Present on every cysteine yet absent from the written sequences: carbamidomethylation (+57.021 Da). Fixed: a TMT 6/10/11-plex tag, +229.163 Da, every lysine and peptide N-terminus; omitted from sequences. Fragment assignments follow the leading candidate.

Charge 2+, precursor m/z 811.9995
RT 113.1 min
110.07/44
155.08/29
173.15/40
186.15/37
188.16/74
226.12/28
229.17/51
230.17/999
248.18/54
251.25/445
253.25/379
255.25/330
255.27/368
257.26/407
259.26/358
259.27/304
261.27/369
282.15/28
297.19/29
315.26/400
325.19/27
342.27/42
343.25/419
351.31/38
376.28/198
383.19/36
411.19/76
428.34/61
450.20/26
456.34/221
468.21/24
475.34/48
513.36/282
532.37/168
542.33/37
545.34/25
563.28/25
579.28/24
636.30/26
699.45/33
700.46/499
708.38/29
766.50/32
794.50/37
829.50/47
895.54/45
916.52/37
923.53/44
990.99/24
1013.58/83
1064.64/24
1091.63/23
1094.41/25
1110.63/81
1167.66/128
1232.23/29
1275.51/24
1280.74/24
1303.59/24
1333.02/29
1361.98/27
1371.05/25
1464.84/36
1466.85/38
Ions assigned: 230.17: whole tag | 700.46: y5 | 343.25: b1 | 315.26: a1 | 513.36: b3 | 456.34: b2 | 376.28: y1 | 532.37: y3 | 1167.66: y10 | 1013.58: y8 | 1110.63: y9 | 411.19: int. PPSE | 428.34: a2 | 475.34: y2 | 829.50: y6 | 923.53: b7 | 794.50: b6 | 916.52: y7 | 766.50: a6 | 282.15: int. PPS | 226.12: int. PAG | 325.19: int. PAGV | 1280.74: y11 | 579.28: int. PPSEPA | 1091.63: b9
Interpretation: ILGPPSEPAGVK
How sure: 0.99
Also possible: nothing close
PTMs: only the fixed ones | Calculated mass: 1621.9809 Da | Precursor mass error: +2.2 ppm | Intensity explained: 50% | Protein: Contactin 1 (MGAL_10B053226, A0A8B6GW36) | Position in protein: 771-782 | Protein's organism: Mytilus galloprovincialis | Stretches of unproven order: P8-A9

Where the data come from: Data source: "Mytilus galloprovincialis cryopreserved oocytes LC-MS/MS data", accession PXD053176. The sample comes from Mytilus galloprovincialis. Proteolysis: trypsin. MS/MS acquired on LTQ Orbitrap Elite.